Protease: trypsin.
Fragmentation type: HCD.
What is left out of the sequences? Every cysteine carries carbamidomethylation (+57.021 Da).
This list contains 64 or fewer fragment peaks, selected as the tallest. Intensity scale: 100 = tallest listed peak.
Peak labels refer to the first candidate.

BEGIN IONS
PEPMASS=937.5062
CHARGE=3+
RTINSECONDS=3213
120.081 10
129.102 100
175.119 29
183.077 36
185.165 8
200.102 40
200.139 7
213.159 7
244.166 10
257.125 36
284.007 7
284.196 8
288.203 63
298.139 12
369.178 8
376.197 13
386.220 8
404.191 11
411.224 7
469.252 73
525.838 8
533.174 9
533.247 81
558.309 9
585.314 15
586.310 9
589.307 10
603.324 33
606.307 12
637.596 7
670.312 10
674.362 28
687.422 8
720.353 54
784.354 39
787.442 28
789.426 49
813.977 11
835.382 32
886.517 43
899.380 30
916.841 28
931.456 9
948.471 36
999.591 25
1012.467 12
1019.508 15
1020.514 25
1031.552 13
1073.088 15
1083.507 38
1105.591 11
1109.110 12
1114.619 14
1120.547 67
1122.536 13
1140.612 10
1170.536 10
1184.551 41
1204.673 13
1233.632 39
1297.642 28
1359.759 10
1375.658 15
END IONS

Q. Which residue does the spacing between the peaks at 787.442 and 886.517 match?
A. The residue mass of valine (V) is 99.068, which matches the gap of 99.075.

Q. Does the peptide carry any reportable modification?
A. Yes, the peptide bears oxidation on M24.

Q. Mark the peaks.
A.
  533.247 y4
  469.252 y4-CH4SO
  1120.547 y10-CH4SO
  720.353 y6-CH4SO
  886.517 b9
  1184.551 y10
  200.102 b2
  1233.632 y11-CH4SO
  784.354 y6
  1083.507 y9
  183.077 b2-NH3
  948.471 y8-CH4SO
  257.125 b3
  603.324 b6
  835.382 y7-CH4SO
  899.380 y7
  175.119 y1
  674.362 b7
  1297.642 y11
  787.442 b8
  999.591 b10
  1019.508 y9-CH4SO
  585.314 b6-H2O
  1114.619 b11
  376.197 a4
  1012.467 y8
  606.307 y5-CH4SO
  813.977 b16++
  404.191 b4
  120.081 Imm-F
  670.312 y5
  284.196 int ALV
  185.165 int LV-CO
  200.139 int KA
  213.159 int LV

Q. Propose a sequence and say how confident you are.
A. AQGFKAALVIDVTAKLTAIDNHPM(ox)NR - almost certain, 99%

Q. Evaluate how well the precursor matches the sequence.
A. The calculated m/z comes out at 937.5042, for an error of +2.1 ppm.

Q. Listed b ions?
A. b2, b3, b4, b6, b7, b8, b9, b10, b11 and b16.

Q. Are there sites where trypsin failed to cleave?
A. 2 missed: after K5 and K15.

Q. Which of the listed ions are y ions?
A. y1, y4, y5, y6, y7, y8, y9, y10 and y11.